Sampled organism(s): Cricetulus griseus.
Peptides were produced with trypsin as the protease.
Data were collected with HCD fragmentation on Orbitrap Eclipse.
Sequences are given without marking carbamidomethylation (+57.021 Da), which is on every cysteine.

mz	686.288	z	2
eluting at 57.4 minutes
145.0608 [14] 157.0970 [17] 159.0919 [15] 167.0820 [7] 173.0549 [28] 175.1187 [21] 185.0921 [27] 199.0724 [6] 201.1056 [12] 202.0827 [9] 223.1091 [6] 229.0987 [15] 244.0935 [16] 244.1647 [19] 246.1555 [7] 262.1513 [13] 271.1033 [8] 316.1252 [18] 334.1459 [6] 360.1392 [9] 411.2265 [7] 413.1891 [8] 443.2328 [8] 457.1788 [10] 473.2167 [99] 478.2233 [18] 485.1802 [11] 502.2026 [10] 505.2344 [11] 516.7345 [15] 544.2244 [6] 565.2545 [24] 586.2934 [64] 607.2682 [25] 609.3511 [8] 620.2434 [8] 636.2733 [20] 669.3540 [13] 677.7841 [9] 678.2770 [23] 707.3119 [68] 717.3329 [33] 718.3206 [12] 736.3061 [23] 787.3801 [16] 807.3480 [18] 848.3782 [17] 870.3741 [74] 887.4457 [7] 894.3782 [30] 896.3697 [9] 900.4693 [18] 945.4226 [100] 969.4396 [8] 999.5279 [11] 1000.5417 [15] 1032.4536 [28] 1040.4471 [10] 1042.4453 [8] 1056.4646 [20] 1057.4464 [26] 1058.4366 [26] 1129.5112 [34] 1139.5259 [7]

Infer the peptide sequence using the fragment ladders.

With m/z 686.288 and charge 2+, the precursor has a neutral mass of 1370.561 Da.

The y ions, taken from the C-terminus, build up from water plus a proton (19.018):
y1 175.1187: +156.1009 = R
y2 262.1513: +87.0326 = S
y4 505.2344: +243.0831 = a gap that could be D + Q, or E + N, or G + W
y5 636.2733: +131.0389 = M
y6 707.3119: +71.0386 = A
y7 870.3741: +163.0622 = Y
y8 1056.4646: +186.0905 = W
Subtract the last y ion from the whole peptide (MH+): 315.10 = a gap that could be E + W

For the b series, read from the N-terminus and start from a proton (1.007):
b2 145.0608: +144.0535 = a gap that could be G + S
b3 202.0827: +57.0219 = G
b4 316.1252: +114.0425 = N
b5 502.2026: +186.0774 = W
b7 736.3061: +234.1035 = a gap that could be A + Y, or F + S, or H + P

Partial sequence: <gap 144.0535>GNWYAM<gap 243.0831>SR.

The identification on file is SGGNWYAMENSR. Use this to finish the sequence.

- SG: calculated 144.053, observed 144.0535
- EN: calculated 243.086, observed 243.0831
The peptide's calculated mass is 1370.567 Da.

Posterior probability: 99%
Fragment annotation: 145.06 = b2 | 159.09 = imm(W) | 175.12 = y1 | 202.08 = b3 | 262.15 = y2 | 316.13 = b4 | 485.18 = b5-17 | 502.20 = b5 | 505.23 = y4 | 636.27 = y5 | 677.78 = precursor-17^2 | 707.31 = y6 | 736.31 = b7 | 870.37 = y7 | 1056.46 = y8
Probably co-isolated: LKTEEGEIVYSAEESESR (3+, m/z 685.99): 478.22 = y4 | 607.27 = y5 | 787.38 = b7 | 807.35 = y7 | 894.38 = y8 | 900.47 = b8 | 999.53 = b9 | 1057.45 = y9